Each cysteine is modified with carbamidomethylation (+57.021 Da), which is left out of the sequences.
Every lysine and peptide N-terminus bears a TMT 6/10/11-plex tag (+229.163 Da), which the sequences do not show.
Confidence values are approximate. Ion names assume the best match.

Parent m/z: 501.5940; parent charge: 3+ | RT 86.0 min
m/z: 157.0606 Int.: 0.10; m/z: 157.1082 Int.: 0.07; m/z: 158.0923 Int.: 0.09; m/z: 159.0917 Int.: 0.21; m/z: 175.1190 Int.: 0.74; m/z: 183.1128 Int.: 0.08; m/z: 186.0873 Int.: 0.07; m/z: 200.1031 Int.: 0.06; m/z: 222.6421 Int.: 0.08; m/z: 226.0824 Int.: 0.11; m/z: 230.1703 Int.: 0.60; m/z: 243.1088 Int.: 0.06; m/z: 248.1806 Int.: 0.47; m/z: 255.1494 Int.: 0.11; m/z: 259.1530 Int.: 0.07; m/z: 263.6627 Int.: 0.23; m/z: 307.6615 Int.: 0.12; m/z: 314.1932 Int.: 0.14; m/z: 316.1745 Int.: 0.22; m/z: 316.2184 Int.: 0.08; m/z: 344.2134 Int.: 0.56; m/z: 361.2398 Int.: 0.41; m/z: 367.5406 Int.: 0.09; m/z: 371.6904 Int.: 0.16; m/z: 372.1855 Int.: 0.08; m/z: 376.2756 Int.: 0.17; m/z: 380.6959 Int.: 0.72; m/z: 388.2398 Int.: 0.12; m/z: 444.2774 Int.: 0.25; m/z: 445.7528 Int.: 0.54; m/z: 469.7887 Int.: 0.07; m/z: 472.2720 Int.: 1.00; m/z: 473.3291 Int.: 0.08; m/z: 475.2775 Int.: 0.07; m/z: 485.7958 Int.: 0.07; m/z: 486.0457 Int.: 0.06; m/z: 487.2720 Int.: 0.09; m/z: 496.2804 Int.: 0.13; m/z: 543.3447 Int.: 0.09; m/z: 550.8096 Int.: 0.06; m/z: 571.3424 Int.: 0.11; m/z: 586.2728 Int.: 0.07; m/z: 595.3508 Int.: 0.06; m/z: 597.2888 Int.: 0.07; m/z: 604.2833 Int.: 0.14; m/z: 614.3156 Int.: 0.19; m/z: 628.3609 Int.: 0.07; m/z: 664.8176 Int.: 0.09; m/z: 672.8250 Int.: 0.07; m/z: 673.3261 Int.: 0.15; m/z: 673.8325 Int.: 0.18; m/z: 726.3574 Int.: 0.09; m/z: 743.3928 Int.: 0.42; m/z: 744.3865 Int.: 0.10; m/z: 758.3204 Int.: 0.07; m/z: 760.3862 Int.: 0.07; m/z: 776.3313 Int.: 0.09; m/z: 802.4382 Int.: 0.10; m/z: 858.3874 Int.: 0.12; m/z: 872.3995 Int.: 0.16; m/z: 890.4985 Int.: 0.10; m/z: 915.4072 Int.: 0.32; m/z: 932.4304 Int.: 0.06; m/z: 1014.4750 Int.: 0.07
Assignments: 175.1190 (y1 +R), 259.1530 (y3²⁺ +WR), 316.1745 (y4²⁺ +N), 760.3862 (y5 +E), 380.6959 (y5²⁺), 932.4304 (y7 +GD), 344.2134 (b1 +N), 472.2720 (b2 +Q), 571.3424 (b3 +V), 628.3609 (b4 +G), 743.3928 (b5 +D), 157.1082 (y1-H2O), 158.0923 (y1-NH3), 314.1932 (y2-NH3), 614.3156 (y4-NH3), 307.6615 (y4-NH3²⁺), 371.6904 (y5-H2O²⁺), 372.1855 (y5-NH3²⁺), 858.3874 (y6-NH3), 915.4072 (y7-NH3), 1014.4750 (y8-NH3), 726.3574 (b5-NH3), 316.2184 (a1), 444.2774 (a2), 543.3447 (a3), 586.2728 (int. ENWR), 159.0917 (Imm-W), 230.1703 (cleaved tag)
First choice: NQVGDENWRR (secure)
Mods: only the fixed ones; Precursor error: +0.9 ppm; Protein's organism: Homo sapiens

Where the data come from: The material is from Homo sapiens. Conditions of this sample: material: lung tissue; clinical group: never-smoker lung adenocarcinoma without EGFR or ALK alteration; extract: tryptic peptides, high-pH reversed-phase fraction, global proteome; fraction: 20. The proteins were cleaved with trypsin. Instrument and fragmentation method: Q Exactive, HCD.